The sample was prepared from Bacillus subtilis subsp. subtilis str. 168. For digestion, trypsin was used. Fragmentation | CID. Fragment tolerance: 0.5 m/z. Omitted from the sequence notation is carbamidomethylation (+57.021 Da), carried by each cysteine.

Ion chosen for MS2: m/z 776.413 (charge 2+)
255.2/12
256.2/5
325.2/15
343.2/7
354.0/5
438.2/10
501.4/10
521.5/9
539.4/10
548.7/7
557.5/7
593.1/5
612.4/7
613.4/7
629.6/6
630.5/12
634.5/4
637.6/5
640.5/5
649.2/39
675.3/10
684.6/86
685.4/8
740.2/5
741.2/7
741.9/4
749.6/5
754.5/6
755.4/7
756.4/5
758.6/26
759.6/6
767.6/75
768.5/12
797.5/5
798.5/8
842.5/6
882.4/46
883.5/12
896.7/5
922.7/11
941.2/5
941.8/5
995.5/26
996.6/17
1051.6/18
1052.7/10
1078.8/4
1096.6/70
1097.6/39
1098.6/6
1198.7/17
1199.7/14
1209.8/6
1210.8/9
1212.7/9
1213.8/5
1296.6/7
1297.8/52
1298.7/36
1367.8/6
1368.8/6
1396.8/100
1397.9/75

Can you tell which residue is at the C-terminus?
H (histidine).

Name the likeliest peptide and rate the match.
1. AIASITLDHEFVVH - 0.99

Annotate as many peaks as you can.
y2 (255.2); b4-H2O (325.2); b4 (343.2); b5-H2O (438.2); y4 (501.4); b6-H2O (539.4); b6 (557.5); y5-H2O (612.4); y5 (630.5); y11++ (649.2); y12++ (684.6); y13++ (741.2); y6-H2O (749.6); y7 (882.4); y7 iso1 (883.5); b9 (922.7); y8 (995.5); y8 iso1 (996.6); b10 (1051.6); b10 iso1 (1052.7); y9-H2O (1078.8); y9 (1096.6); y9 iso1 (1097.6); b11 (1198.7); b11 iso1 (1199.7); y10 (1209.8); b12 (1297.8); b12 iso1 (1298.7); y12 (1367.8); y12 iso1 (1368.8); b13 (1396.8); b13 iso1 (1397.9)

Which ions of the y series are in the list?
y2, y4, y5, y7, y8, y9, y10, y11, y12 and y13.